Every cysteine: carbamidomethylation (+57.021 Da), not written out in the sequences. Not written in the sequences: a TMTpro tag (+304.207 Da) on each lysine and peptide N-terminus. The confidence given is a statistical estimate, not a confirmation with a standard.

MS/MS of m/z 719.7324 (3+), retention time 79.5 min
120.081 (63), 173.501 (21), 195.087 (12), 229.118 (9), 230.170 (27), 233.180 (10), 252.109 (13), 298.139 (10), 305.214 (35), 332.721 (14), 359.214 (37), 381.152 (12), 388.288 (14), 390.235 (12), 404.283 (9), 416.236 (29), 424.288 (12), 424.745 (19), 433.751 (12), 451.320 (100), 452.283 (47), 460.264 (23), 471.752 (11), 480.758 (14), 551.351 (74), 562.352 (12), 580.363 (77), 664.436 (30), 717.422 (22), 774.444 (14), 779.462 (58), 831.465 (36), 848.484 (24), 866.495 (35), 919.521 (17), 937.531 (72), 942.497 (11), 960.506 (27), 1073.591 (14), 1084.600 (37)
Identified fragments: 451.320 [y1+], 580.363 [y2+], 717.422 [y3+], 359.214 [y3++], 774.444 [y4+], 831.465 [y5+], 416.236 [y5++], 960.506 [y6+], 480.758 [y6++], 1073.591 [y7+], 452.283 [b1+], 551.351 [b2+], 664.436 [b3+], 779.462 [b4+], 866.495 [b5+], 937.531 [b6+], 1084.600 [b7+], 562.352 [y2-H2O+], 942.497 [y6-H2O+], 471.752 [y6-H2O++], 848.484 [b5-H2O+], 919.521 [b6-H2O+], 424.288 [a1+], 195.087 [GH internal], 229.118 [LD internal], 252.109 [GGH internal], 381.152 [EGGH internal], 120.081 [imm F], 305.214 [cleaved tag]
Top candidate: FVLDSAFLEGGHEK
Confidence: almost certain
Elemental formula: C87[13C]14H155N19[15N]4O28
Theoretical neutral mass: 2156.1763 Da
Precursor mass error: -0.4 ppm
Explained intensity: 85%
Bond coverage: 13 of 13
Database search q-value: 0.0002
From protein: PrdX deacylase domain-containing protein 1 (Prorsd1, A0ABZ3NNM8)
Location: 128-141
Taxon: Rattus norvegicus

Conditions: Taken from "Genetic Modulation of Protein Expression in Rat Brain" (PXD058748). This sample is of Rattus norvegicus origin. The sample: material: whole brain. The digestion used trypsin. Setup: Orbitrap Fusion, HCD.